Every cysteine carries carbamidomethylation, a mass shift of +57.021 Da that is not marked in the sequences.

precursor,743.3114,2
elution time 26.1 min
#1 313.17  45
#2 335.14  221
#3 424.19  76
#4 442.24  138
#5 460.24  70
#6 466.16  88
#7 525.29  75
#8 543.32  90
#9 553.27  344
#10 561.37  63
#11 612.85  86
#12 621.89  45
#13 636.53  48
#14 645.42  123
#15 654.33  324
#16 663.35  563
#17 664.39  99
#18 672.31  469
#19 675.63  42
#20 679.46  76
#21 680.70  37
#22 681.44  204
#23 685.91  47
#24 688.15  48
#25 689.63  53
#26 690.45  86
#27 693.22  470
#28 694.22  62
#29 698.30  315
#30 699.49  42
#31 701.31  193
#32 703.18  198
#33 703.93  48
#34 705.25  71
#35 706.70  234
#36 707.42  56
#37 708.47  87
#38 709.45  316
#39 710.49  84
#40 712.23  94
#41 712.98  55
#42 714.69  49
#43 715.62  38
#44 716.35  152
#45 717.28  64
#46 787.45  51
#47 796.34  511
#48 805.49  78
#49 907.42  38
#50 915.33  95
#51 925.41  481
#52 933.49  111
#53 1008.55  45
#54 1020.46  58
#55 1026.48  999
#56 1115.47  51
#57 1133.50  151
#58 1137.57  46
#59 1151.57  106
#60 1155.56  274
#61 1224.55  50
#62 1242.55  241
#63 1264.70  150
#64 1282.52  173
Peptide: AATSETEDQSMMGK - near certain, 99%
Elemental formula: C57H96N16O26S2 | Error: -2.7 ppm | Explained intensity: 61% | Cleavages seen: 10 of 13 | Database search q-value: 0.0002 | Observed mass: 1484.608 Da | Order not fixed by the main ion series: A1-T3, G13-K14
Peak assignments: 335.14 (y3), 466.16 (y4), 553.27 (y5), 681.44 (y6), 796.34 (y7), 925.41 (y8), 1026.48 (y9), 1155.56 (y10), 1242.55 (y11), 621.89 (y11(2+)), 460.24 (b5), 561.37 (b6), 690.45 (b7), 805.49 (b8), 933.49 (b9), 1020.46 (b10), 1151.57 (b11), 1282.52 (b12), 907.42 (y8-H2O), 1008.55 (y9-H2O), 1137.57 (y10-H2O), 1224.55 (y11-H2O), 612.85 (y11-H2O(2+)), 313.17 (b4-H2O), 442.24 (b5-H2O), 543.32 (b6-H2O), 787.45 (b8-H2O), 915.33 (b9-H2O), 1133.50 (b11-H2O), 663.35 (y6-H2O or y12-H2O(2+)), 672.31 (y12(2+) or b7-H2O)

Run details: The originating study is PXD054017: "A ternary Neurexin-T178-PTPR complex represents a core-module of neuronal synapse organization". Species listed for the study: Mus musculus and Rattus norvegicus. Experimental condition: material: brain membrane fraction; treatment: affinity purification with anti-NRX1A; method: Orbitrap Elite, CID top10. The protein sample was treated with trypsin for digestion. Precursor fragmentation: CID. Fragments were measured at unit resolution, so match them within 0.5 m/z.